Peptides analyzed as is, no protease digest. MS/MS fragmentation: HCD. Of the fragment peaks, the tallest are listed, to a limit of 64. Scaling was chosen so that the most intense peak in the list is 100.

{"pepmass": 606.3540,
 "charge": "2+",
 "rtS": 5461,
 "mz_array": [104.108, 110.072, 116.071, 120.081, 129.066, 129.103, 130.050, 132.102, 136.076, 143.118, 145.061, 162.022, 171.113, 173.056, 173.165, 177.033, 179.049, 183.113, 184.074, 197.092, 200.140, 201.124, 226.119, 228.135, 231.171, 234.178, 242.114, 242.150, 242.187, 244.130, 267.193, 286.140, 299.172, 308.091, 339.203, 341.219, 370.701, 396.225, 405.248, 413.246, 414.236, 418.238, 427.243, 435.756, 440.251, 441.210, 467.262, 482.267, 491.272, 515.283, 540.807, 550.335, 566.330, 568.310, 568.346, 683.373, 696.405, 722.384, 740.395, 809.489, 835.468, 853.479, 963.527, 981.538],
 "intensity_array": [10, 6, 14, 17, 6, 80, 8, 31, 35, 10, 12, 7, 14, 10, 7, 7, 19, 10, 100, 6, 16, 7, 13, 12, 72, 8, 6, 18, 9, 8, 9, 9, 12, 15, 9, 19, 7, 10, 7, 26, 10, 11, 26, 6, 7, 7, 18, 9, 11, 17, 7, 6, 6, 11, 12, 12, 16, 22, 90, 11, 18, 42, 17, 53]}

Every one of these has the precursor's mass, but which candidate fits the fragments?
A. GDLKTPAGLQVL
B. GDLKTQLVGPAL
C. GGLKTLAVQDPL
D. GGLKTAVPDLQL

Best fit: A
b and y ions matched in the spectrum: 14 for A, 6 for B, 3 for C and 3 for D.

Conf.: 99%
Ion assignments: {"y1 +L": 132.102, "y2 +V": 231.171, "b2 +GD": 173.056, "b3 +L": 286.140, "b4 +K": 414.236, "b5 +T": 515.283, "b7 +PA": 683.373, "b8 +G": 740.395, "b8 2+": 370.701, "b9 +L": 853.479, "b9 2+": 427.243, "b10 +Q": 981.538, "b10 2+": 491.272, "b11 2+ +V": 540.807, "y3-H2O": 341.219, "b4-H2O": 396.225, "b8-H2O": 722.384, "b9-H2O": 835.468, "b9-H2O 2+": 418.238, "b10-H2O": 963.527, "b10-H2O 2+": 482.267, "a2": 145.061, "AG internal": 129.066, "GL-CO internal": 143.118, "GL internal": 171.113, "QV-CO internal": 200.140, "PAG internal": 226.119, "QV internal": 228.135, "LQ internal": 242.150, "LK internal": 242.187, "GLQ internal": 299.172, "PAGL internal": 339.203, "PAGLQ internal": 467.262, "PAGLQV internal": 566.330}